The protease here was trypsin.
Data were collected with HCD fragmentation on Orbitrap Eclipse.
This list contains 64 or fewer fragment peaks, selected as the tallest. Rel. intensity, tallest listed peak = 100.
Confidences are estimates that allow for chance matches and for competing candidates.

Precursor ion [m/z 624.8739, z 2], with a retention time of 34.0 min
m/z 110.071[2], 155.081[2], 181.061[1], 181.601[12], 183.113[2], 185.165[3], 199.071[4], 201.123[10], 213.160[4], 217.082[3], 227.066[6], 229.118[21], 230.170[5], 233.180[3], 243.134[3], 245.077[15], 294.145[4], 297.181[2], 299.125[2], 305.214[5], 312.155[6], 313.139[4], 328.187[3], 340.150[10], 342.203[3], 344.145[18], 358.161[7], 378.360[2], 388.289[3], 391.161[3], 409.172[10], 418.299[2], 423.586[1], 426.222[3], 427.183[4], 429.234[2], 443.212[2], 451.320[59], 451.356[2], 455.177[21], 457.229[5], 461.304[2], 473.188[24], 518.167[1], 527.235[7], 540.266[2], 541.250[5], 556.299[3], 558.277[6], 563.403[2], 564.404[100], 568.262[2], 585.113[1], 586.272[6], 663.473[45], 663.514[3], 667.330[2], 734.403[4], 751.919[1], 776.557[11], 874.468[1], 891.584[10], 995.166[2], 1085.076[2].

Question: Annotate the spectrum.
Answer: [(451.320, "y1 +K[+304.2071]"), (564.404, "y2 +L"), (663.473, "y3 +V"), (776.557, "y4 +L"), (891.584, "y5 +D"), (245.077, "b2 +ED"), (358.161, "b3 +L"), (473.188, "b4 +D"), (586.272, "b5 +L"), (227.066, "b2-H2O"), (340.150, "b3-H2O"), (455.177, "b4-H2O"), (568.262, "b5-H2O"), (667.330, "b6-H2O"), (217.082, "a2"), (558.277, "a5"), (185.165, "internal-LV-CO"), (201.123, "internal-DL-CO"), (213.160, "internal-LV"), (229.118, "internal-DL"), (328.187, "internal-DLV"), (342.203, "internal-LDL"), (344.145, "internal-DLD"), (457.229, "internal-DLDL"), (305.214, "cleaved tag")]

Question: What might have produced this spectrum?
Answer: EDLDLVLK[+304.2071], probability 99%